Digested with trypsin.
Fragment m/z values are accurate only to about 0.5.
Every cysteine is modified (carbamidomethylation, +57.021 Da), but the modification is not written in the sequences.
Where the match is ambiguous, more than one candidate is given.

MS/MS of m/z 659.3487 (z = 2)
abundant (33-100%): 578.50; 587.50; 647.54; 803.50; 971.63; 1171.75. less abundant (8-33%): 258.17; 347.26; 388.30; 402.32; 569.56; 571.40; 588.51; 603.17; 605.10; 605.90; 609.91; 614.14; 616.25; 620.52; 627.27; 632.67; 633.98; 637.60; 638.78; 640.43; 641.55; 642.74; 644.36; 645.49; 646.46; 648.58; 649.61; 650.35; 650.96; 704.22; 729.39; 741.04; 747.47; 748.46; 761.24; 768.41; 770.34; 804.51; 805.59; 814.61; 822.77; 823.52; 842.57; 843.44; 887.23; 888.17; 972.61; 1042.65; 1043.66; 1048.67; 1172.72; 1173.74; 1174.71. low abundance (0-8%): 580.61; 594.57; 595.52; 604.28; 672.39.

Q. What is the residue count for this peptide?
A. Length: 12 residues.

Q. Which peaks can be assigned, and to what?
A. y3 347.26; b5 571.40; y6 646.46; prec-H2O^2 650.35; b6 672.39; b7 729.39; y7 747.47; y7 13C 748.46; a8 814.61; b8 842.57; b8 13C 843.44; b9 971.63; b9 13C 972.61; b10 1042.65; b10 13C 1043.66; y10 1048.67; b11 1171.75; b11 13C 1172.72

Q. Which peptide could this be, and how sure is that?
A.
1. IRTAETGLEAEK (99%)

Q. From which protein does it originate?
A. Nitrogen regulatory protein PII (GLB1, A0ABF7PHF3), residues 181 to 192 (other genes whose proteins hold it: 1).

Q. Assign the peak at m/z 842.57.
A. m/z 842.57 is labelled b8, which refers to the first 8 residues (IRTAETGL), charge 1+.